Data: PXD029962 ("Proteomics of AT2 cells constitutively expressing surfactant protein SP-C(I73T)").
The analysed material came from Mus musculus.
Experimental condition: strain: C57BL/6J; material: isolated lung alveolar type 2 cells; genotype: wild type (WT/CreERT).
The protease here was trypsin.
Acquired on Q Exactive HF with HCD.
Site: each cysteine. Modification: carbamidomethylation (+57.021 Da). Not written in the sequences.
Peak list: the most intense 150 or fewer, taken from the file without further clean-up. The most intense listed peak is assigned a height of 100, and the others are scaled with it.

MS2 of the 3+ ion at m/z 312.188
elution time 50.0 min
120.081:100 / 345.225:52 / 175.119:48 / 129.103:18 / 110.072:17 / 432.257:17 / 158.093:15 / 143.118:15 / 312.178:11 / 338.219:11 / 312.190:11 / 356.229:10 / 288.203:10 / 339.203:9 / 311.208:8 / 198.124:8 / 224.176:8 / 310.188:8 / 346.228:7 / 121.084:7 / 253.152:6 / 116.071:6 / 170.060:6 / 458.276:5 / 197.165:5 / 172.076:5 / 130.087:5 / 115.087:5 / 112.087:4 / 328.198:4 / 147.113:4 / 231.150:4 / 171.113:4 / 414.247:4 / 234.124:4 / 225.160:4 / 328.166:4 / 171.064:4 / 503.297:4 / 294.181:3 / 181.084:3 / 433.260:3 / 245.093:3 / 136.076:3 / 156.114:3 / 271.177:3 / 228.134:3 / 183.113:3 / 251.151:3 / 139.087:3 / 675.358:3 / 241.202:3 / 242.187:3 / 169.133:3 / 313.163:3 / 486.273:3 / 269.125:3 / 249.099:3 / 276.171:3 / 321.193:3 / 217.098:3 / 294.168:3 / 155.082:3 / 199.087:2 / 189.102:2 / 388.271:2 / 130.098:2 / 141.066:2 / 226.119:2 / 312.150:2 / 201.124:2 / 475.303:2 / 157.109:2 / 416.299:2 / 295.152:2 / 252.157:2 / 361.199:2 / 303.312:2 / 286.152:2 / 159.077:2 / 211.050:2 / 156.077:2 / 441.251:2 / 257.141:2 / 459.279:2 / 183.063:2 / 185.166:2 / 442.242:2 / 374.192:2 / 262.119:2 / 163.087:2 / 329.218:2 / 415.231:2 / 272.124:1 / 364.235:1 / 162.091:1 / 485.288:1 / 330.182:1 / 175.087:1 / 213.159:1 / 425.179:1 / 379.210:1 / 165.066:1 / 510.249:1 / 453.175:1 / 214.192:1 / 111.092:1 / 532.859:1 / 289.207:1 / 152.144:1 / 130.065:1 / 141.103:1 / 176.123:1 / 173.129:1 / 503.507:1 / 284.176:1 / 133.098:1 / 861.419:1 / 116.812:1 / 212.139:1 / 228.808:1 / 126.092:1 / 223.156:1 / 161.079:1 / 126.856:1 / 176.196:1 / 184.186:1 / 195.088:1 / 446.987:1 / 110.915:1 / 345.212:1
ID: KLNFSGLR - 99%
Mods: none
Molecular formula: C42H71N13O11
Calculated monoisotopic mass: 933.5396 Da
Intensity explained: 58%
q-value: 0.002
Protein: Carbonyl reductase [NADPH] 2 (Cbr2, P08074)
Position in protein: 2-9
Protein's organism: Mus musculus
Peak identities: [(175.12, "y1"), (288.20, "y2"), (345.23, "y3"), (432.26, "y4"), (242.19, "b2"), (356.23, "b3"), (503.30, "b4"), (157.11, "y1-H2O"), (158.09, "y1-NH3"), (271.18, "y2-NH3"), (328.20, "y3-NH3"), (414.25, "y4-H2O"), (415.23, "y4-NH3"), (675.36, "y6-H2O"), (224.18, "b2-H2O"), (225.16, "b2-NH3"), (338.22, "b3-H2O"), (339.20, "b3-NH3"), (485.29, "b4-H2O"), (486.27, "b4-NH3"), (214.19, "a2"), (475.30, "a4"), (312.19, "precursor+++"), (143.12, "int. GL-CO"), (171.11, "int. GL"), (228.13, "int. LN"), (234.12, "int. NF-CO"), (262.12, "int. NF"), (112.09, "immonium R-NH3"), (120.08, "immonium F"), (121.08, "immonium F M+1"), (176.12, "y1 M+1"), (289.21, "y2 M+1"), (346.23, "y3 M+1"), (433.26, "y4 M+1")]